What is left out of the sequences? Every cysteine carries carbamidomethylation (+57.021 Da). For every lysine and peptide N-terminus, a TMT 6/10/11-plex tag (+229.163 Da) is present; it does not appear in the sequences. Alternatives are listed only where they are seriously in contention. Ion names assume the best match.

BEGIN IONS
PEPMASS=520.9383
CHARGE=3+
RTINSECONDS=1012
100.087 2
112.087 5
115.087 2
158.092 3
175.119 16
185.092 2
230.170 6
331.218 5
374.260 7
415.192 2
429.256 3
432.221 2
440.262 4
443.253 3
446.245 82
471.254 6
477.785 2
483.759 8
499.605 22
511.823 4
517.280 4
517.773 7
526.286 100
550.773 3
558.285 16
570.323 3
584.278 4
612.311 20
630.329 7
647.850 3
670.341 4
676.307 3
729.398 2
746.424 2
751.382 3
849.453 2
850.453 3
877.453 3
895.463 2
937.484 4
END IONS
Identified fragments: 526.286 (y9-CH4SO(2+)); 446.245 (b2); 499.605 (prec-CH4SO(3+)); 612.311 (y5-CH4SO); 175.119 (y1); 558.285 (y9(2+)); 630.329 (b4); 230.170 (cleaved tag); 331.218 (b1); 112.087 (R-NH3 immonium); 440.262 (internal-PSVR); 158.092 (y1-NH3); 443.253 (b6(2+)); 676.307 (y5); 185.092 (internal-PS); 729.398 (b5); 415.192 (y3-NH3); 432.221 (y3)
Candidates:
1. TDPSVRPM(ox)QER | 0.99
PTMs: oxidation on M8; Monoisotopic mass: 1559.7929 Da; Precursor error: +0.1 ppm; Protein's organism: Rattus norvegicus; Order not fixed by the main ion series: P3-S4, P7-M8, Q9-E10

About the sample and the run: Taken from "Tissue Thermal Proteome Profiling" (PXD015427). Origin (species): Rattus norvegicus. Digestion of the proteins employed trypsin. Acquisition: HCD on Q Exactive.